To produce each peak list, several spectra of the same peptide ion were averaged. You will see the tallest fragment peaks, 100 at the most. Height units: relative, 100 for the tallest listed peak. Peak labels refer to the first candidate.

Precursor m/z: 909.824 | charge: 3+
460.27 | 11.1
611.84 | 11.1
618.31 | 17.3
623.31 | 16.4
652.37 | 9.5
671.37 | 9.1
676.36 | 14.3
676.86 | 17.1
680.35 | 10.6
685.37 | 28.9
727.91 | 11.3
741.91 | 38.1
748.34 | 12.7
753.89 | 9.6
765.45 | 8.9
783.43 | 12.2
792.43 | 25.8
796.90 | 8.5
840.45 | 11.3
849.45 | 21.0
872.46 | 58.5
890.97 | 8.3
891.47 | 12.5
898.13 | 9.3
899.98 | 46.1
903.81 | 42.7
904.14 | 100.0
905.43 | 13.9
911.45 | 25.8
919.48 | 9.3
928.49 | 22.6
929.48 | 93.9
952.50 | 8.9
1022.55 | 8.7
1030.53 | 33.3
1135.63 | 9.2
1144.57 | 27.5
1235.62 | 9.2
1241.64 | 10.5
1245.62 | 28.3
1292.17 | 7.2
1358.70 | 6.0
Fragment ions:
  460.27 y(4)+
  872.46 y(8)+
  929.48 y(9)+ +G
  1030.53 y(10)+ +T
  1144.57 y(11)+ +N
  1245.62 y(12)+ +T
  623.31 y(12)++
  1358.70 y(13)+ +L
  796.90 y(15)++ +SF
  652.37 b(6)+
  765.45 b(7)+ +L
  1022.55 b(10)+ +DAA
  1135.63 b(11)+ +L
  611.84 b(12)++ +S
  685.37 b(13)++ +F
  741.91 b(14)++ +L
  792.43 b(15)++ +T
  849.45 b(16)++ +N
  899.98 b(17)++ +T
  928.49 b(18)++ +G
  1241.64 b(24)++
  676.36 b(13)-H2O++
  676.86 b(13)-NH3++
  783.43 b(15)-H2O++
  840.45 b(16)-H2O++
  890.97 b(17)-H2O++
  919.48 b(18)-H2O++
  903.81 prec-H2O+++
  904.14 prec-NH3+++
  891.47 b(17)-H2O++ M+1
Leading candidate: IKNPAQLDAALSFLTNTGPDSLDVVK
How sure: 99%
Modified residues: none; Molecular formula: C121H199N31O40; Matched intensity: 84%; Backbone bonds with an ion: 13 of 25

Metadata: Sample: Zea mays. Fragmentation used: CID.